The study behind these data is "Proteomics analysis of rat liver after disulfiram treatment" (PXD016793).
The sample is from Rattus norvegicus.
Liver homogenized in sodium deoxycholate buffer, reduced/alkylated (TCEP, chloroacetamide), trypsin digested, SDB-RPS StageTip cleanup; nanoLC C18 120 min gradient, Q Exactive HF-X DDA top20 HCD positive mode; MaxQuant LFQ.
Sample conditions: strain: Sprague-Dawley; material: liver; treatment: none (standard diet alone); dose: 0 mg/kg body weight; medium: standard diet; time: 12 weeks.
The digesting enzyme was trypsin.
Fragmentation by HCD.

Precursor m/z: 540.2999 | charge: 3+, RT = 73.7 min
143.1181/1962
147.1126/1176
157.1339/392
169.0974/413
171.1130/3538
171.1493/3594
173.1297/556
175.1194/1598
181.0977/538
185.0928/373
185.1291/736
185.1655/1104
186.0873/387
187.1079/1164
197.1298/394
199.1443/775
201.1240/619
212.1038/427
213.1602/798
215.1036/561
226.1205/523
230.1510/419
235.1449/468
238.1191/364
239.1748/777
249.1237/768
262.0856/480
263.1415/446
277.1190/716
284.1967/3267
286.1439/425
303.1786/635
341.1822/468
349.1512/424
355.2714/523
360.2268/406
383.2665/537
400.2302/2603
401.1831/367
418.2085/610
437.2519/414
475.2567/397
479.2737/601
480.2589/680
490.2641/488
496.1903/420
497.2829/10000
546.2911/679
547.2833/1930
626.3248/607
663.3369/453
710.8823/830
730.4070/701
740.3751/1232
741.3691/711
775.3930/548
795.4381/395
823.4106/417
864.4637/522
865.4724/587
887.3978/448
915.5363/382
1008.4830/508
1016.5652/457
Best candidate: VVFEQTK[+57.0215]AIADNVK
Chance of being right: 75%
Not ruled out: none
Neutral mass: 1617.878 Da
Peak annotations:
147.1126,y1
171.1493,a2
199.1443,b2
360.2268,y3
475.2567,b4
546.2911,y5
710.8823,y12++
730.4070,y7
915.5363,y8
1016.5652,y9